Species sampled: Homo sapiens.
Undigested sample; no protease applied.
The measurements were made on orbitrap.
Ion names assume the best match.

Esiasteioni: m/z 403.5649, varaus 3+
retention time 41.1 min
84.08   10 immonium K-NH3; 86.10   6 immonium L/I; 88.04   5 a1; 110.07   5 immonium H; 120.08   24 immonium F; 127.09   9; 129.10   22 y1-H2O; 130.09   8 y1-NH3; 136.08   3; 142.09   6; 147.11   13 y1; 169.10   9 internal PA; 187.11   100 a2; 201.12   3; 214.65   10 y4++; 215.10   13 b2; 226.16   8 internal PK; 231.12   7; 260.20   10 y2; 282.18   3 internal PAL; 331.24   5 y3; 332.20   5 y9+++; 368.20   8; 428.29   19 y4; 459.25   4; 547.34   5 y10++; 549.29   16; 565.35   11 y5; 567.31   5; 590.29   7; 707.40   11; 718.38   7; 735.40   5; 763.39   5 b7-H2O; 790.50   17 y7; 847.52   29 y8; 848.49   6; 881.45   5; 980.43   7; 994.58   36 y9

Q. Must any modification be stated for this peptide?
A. No reportable modification.

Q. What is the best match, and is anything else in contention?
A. DVFGPKHPALK
Posterior probability: 0.99